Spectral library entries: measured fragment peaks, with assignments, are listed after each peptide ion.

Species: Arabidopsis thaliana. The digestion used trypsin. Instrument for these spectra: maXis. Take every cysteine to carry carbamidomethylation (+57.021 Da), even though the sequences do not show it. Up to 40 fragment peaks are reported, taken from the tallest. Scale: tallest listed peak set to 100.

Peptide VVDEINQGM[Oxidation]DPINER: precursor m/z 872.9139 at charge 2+
244.129=8.0
313.149=5.5
316.150=6.3
331.161=23.8
391.193=13.7
430.191=5.8
443.215=12.0 <b4>
444.244=22.5
556.296=9.6 <b5>
607.265=11.9
607.304=6.7
608.308=7.8
628.341=17.3 <y5>
653.826=6.9
716.335=7.5 <y12^2+>
720.352=10.6
726.408=5.3
735.363=8.3
743.362=7.9 <y6>
773.409=5.2
773.853=13.2 <y13^2+>
817.371=8.0
855.454=5.5
855.886=5.2
857.425=5.8
864.414=15.7 <precursor-NH3^2+>
864.889=6.7
865.405=22.5
875.452=100.0
876.417=46.4
877.483=10.2
883.416=21.7
947.428=20.6 <y8>
1012.454=21.1
1027.481=7.1
1140.516=25.1
1190.534=6.3
1303.580=26.5
1306.639=31.8
1357.639=5.7
Assignment confidence: near certain, 99%

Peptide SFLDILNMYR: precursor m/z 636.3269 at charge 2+
207.111=14.5 <a2>
225.095=6.1
235.105=5.4 <b2>
355.168=6.8
360.212=8.5
375.149=6.8
375.178=6.5
425.208=7.1
429.253=5.4
432.245=9.7
452.234=5.4
463.221=13.0 <b4>
465.741=6.0
469.221=5.6 <y3>
476.245=5.8
484.843=6.4
510.877=30.6
516.240=7.1
529.895=6.2
531.282=6.9
566.238=7.6 <y4-NH3>
569.289=7.0
578.938=6.4
583.273=25.5 <y4>
623.356=6.5
633.371=6.2
634.318=6.1
675.359=6.0
696.349=39.6 <y5>
698.363=8.7
782.414=5.6
782.437=5.4
809.436=34.4 <y6>
810.421=7.2
832.418=8.9
892.500=7.4
924.461=100.0 <y7>
950.403=5.5
987.490=5.8
1037.546=29.4 <y8>
Assignment confidence: near certain, 99%